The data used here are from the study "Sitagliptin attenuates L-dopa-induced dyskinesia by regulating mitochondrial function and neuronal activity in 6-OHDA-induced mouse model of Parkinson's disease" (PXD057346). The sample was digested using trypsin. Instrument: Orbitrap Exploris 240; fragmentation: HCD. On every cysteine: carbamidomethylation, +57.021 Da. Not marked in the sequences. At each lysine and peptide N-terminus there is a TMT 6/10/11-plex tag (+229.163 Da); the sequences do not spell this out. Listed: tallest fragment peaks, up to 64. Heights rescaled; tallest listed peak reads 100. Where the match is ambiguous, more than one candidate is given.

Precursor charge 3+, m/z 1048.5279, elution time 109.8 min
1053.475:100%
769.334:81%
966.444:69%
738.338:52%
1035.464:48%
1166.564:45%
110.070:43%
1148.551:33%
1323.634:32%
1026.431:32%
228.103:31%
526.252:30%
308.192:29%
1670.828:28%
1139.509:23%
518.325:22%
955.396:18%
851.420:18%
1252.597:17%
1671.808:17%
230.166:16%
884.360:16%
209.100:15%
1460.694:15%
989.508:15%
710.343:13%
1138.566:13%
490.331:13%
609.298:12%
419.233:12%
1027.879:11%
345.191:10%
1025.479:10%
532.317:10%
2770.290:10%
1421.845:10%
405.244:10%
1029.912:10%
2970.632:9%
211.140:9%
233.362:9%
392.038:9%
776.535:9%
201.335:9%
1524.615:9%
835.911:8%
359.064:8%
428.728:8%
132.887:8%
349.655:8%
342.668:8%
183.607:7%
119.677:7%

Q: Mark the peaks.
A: 1053.475 is b7 | 769.334 is y6 | 966.444 is b6 | 738.338 is b4 | 1035.464 is b7-H2O | 1166.564 is b8 | 110.070 is immonium H | 1148.551 is b8-H2O | 1323.634 is y12 | 1026.431 is y9 | 526.252 is y4 | 308.192 is internal IPP | 1670.828 is y15 | 1139.509 is y10 | 518.325 is internal PPLPL | 955.396 is y8 | 851.420 is b5 | 1252.597 is y11 | 230.166 is cleaved tag | 884.360 is y7 | 209.100 is internal HA | 1460.694 is y13 | 989.508 is y18(2+) | 710.343 is a4 | 1138.566 is y21-NH3(2+) | 609.298 is b3 | 419.233 is internal PLHA | 345.191 is b1 | 1025.479 is a7 | 532.317 is internal PLHAL | 405.244 is internal PPLP | 211.140 is internal IP | 835.911 is y15(2+)

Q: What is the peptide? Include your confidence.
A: DYTEIDSIPPLPLHALLAADQDTSYR (0.99)

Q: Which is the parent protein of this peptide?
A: DmX-like protein 2 (Dmxl2, Q8BPN8), residues 1418 to 1443.

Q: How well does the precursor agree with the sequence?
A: Error -12.9 ppm vs. calculated m/z 1048.5415.

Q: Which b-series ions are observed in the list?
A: b1, b3, b4, b5, b6, b7 and b8.

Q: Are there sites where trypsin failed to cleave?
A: No missed cleavages.